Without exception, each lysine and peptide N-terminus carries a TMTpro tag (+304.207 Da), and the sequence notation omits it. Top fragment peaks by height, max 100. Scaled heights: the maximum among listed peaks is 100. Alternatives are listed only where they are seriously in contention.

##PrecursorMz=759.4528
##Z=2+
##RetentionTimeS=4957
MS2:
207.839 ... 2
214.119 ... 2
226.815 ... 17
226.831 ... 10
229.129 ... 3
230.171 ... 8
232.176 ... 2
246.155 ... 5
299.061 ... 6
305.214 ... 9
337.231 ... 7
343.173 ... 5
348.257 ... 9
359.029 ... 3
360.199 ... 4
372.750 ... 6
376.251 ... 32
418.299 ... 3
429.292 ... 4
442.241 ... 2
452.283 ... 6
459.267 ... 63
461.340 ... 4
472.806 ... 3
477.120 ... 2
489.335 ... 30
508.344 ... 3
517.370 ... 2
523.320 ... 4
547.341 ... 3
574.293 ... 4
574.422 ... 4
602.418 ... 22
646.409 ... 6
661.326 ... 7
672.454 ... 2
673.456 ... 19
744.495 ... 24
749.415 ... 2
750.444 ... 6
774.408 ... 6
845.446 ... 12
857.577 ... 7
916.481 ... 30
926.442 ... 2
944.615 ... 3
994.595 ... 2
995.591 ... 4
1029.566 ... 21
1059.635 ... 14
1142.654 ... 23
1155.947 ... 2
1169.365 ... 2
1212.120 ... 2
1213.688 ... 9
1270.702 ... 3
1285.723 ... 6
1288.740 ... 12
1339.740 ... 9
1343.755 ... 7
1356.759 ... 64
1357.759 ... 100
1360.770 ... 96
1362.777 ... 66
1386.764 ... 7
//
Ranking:
1. ALIAALSDVNAR - 99%
Formula: C60[13C]7H117N17[15N]2O20
Calculated mass: 1516.8898 Da
Organism: Bdellovibrio bacteriovorus
Measured neutral mass: 1516.891 Da
Peaks accounted for:
214.119	VN internal
229.129	y2-17
246.155	y2
305.214	cleaved tag
343.173	y3-17
348.257	a1
360.199	y3
376.251	b1
442.241	y4-17
459.267	y4
461.340	a2
489.335	b2
574.293	y5
574.422	a3
602.418	b3
661.326	y6
673.456	b4
744.495	b5
750.444	prec-18^2+
774.408	y7
845.446	y8
857.577	b6
916.481	y9
944.615	b7
1029.566	y10
1059.635	b8
1142.654	y11

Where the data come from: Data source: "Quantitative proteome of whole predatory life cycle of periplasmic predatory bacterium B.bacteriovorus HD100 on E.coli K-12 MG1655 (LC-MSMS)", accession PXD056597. In terms of species, the sample is from Bdellovibrio bacteriovorus HD100. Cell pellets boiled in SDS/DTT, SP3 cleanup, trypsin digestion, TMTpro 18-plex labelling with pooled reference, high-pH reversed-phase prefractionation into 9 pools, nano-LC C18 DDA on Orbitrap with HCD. The sample: strain: HD100 and K-12 MG1655; material: cell pellet; genotype: wild type; medium: Ca/HEPES buffer. The protease here was trypsin. The measurements were made on Orbitrap Fusion Lumos.